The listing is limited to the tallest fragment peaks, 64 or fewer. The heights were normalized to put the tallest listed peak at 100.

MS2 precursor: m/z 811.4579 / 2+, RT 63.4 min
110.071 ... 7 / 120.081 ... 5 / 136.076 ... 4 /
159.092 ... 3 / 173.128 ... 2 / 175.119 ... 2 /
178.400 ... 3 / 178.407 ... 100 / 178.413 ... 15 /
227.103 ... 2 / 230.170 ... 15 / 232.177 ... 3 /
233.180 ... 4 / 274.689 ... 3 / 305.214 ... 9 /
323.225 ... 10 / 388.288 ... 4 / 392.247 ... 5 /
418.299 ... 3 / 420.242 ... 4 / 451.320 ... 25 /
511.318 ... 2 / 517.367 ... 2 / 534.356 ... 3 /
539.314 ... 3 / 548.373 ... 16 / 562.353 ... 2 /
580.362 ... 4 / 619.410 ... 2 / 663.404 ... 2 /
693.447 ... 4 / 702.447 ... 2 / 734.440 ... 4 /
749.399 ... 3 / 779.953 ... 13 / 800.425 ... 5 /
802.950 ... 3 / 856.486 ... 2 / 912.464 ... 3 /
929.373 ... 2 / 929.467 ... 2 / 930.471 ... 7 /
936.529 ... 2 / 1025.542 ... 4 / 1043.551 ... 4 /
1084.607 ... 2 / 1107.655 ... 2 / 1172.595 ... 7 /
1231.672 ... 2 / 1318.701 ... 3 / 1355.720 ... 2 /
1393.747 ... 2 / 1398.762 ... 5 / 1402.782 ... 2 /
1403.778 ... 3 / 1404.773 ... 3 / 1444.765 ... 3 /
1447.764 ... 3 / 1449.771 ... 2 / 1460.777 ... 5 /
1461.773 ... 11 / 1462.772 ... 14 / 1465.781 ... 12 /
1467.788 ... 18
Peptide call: (tmtpro)-SFFNELEK(tmtpro)
Posterior probability: 0.99
Other candidates: n/a
Mods: a TMTpro tag on the N-terminus and a TMTpro tag on K8
Molecular formula: C63[13C]14H118N12[15N]4O21
Calculated monoisotopic mass: 1620.9009 Da
Precursor error: +0.2 ppm
Matched intensity: 17%
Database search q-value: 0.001
Organism: Homo sapiens
Order not fixed by the main ion series: none
Fragment matches: immonium F (120.081), whole tag (305.214), b1 (392.247), y1 (451.320), a2 (511.318), b2 (539.314), y2-H2O (562.353), y2 (580.362), y3 (693.447), b4 (800.425), precursor-NH3²⁺ (802.950), b5 (929.467), y5 (936.529)

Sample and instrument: Material from Homo sapiens was analysed. Experimental condition: strain: HCT116; material: cell lysate; extract: soluble fraction after 48-58 °C heat gradient; multiplexed treatments: water control, O-acetyl-ADP-ribose, ADP-ribose, nicotinamide, NAD, AMP (1 mM each). Digestion was done with trypsin. MS/MS on Orbitrap Fusion Lumos, fragmentation by HCD.